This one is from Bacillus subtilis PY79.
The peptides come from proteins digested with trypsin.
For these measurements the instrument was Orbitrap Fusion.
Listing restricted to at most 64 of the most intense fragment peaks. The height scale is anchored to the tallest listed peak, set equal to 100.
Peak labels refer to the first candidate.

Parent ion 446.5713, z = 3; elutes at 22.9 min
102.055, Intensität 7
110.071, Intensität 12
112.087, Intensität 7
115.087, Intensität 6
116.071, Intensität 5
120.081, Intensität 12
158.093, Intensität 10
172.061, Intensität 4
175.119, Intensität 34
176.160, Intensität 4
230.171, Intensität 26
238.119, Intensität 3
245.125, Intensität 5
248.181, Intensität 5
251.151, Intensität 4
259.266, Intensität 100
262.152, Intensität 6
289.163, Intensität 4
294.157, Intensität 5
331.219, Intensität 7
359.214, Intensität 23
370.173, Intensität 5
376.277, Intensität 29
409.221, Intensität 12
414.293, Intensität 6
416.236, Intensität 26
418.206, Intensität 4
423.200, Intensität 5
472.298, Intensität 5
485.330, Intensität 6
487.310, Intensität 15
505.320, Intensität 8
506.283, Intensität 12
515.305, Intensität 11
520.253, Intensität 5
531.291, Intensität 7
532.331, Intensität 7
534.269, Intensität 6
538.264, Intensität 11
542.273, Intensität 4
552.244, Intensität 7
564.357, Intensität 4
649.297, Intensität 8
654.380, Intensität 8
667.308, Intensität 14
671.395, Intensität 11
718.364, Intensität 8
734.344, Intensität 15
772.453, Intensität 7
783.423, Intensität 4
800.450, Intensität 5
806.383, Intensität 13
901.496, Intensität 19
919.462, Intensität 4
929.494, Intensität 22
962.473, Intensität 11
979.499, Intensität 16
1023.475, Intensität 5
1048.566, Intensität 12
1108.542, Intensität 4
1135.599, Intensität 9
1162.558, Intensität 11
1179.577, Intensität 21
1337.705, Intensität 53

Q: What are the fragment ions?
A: 102.055 imm. E, 112.087 imm. R-NH3, 120.081 imm. F, 158.093 y1-NH3, 175.119 y1, 230.171 whole tag, 245.125 y2-NH3, 262.152 y2, 331.219 a1, 359.214 b1, 409.221 y3, 416.236 b2, 487.310 a3, 515.305 b3, 520.253 y4-H2O, 538.264 y4, 649.297 y5-H2O, 654.380 b4-NH3, 667.308 y5, 772.453 a5, 783.423 b5-NH3, 800.450 b5, 806.383 y6-NH3, 901.496 a6, 929.494 b6, 962.473 y8-NH3, 979.499 y8, 1337.705 parent

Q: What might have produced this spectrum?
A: (+229.16)-EGVREEFSR
Confidence in the match: near certain, 99%

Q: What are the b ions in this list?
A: b1, b2, b3, b5 and b6.